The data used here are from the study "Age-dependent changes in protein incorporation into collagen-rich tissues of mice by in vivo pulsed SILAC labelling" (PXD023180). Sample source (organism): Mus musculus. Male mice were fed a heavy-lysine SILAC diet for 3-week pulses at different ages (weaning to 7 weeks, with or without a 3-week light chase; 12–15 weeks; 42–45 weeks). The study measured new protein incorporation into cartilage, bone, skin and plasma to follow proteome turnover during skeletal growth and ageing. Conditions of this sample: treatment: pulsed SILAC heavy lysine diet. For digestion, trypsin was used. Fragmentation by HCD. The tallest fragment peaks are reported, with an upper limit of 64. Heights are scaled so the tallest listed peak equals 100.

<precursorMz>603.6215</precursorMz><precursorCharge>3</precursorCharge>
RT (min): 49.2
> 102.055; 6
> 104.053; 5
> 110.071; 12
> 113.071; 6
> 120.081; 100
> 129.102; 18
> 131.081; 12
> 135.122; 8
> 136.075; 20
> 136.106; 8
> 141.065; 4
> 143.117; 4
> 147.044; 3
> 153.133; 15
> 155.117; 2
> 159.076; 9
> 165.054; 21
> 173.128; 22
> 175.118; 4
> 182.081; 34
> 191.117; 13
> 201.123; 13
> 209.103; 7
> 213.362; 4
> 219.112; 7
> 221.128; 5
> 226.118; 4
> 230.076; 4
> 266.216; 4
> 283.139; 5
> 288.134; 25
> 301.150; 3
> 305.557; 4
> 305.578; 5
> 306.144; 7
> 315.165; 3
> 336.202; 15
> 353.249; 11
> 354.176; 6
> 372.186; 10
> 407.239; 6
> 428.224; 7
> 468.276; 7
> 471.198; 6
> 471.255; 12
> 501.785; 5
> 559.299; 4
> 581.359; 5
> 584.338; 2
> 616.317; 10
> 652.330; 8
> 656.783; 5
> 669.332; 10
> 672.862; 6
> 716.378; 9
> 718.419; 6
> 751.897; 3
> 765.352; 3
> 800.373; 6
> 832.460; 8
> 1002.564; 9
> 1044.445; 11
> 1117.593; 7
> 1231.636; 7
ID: VVHAFDMEDLGDKAVY [0.90]
Modifications: none
Calculated mass: 1807.8451 Da
Precursor error: -1.3 ppm
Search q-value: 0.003
Measured neutral mass: 1807.843 Da
Assignments: y1 +Y 182.08, y6 652.33, b3 +VVH 336.20, b4 +A 407.24, b6 +FD 669.33, b7 +M 800.37, b9 +ED 1044.45, int GDK 301.15, int DKA 315.17, int GDKA 372.19, int HAFD 471.20, imm E 102.06, imm M 104.05, imm H 110.07, imm F 120.08, imm Y 136.08